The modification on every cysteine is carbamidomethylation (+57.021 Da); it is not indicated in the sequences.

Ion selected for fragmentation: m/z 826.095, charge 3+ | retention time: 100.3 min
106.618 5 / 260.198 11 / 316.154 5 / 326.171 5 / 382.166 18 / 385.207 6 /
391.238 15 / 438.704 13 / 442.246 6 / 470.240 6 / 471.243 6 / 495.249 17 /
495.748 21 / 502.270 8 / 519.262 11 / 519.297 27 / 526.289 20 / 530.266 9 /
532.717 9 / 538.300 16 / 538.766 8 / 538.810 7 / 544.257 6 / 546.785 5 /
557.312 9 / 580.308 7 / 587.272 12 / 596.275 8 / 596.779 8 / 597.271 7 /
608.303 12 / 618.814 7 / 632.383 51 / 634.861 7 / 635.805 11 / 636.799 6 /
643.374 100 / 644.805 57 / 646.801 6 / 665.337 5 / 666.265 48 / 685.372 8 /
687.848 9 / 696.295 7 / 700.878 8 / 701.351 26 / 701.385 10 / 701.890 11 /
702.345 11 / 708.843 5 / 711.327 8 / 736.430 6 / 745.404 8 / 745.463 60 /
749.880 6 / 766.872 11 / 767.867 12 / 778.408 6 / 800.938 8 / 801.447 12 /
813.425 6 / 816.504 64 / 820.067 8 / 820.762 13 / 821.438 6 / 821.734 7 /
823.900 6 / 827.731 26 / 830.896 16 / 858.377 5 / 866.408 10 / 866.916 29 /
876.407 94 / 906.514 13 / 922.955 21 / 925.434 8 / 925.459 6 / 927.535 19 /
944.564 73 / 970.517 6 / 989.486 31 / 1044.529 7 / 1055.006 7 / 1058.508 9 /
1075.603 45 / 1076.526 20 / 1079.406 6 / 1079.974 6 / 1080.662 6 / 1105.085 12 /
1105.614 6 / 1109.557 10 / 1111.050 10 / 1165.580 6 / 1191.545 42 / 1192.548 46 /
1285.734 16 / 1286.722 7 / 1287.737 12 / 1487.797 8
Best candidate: MHPNDAPLISDPIMQALLQMLK
Confidence: high
PTMs: none; Calculated monoisotopic mass: 2475.2688 Da; Explained intensity: 72%; Bonds covered: 16 of 21; Observed mass: 2475.263 Da; Order not shown by the fragments: M1-A6
Ion assignments: 260.198 = y(2), 316.154 = internal ISD, 326.171 = internal DPI, 382.166 = b(7)^2, 391.238 = y(3), 438.704 = b(8)^2, 495.249 = b(9)^2, 495.748 = b(9)^2 13C, 502.270 = y(4)-NH3, 519.297 = y(4), 526.289 = internal PLISD, 538.300 = y(9)^2, 538.766 = b(10)^2, 587.272 = b(11)-H2O^2, 596.275 = b(11)^2, 596.779 = b(11)^2 13C, 608.303 = internal PNDAPL, 632.383 = y(5), 634.861 = y(11)-NH3^2, 635.805 = b(12)-H2O^2, 643.374 = y(11)^2, 644.805 = b(12)^2, 666.265 = b(6), 700.878 = y(12)^2, 701.351 = b(13)^2, 701.385 = y(12)^2 13C, 701.890 = y(12)^2 13C2, 745.463 = y(6), 766.872 = b(14)^2, 800.938 = y(14)^2, 816.504 = y(7), 830.896 = b(15)^2, 858.377 = b(8)-H2O, 866.408 = b(16)^2, 876.407 = b(8), 922.955 = b(17)^2, 927.535 = y(8)-NH3, 944.564 = y(8), 989.486 = b(9), 1058.508 = b(10)-H2O, 1075.603 = y(9), 1076.526 = b(10), 1165.580 = b(21)^2, 1191.545 = b(11), 1192.548 = b(11) 13C, 1285.734 = y(11), 1487.797 = y(13)

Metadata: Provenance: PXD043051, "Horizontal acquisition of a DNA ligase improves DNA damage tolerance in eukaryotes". This sample is of Adineta vaga origin. Conditions of this sample: material: whole animal soluble protein extract. Proteolytic enzyme: trypsin. The instrument in this experiment was timsTOF Pro.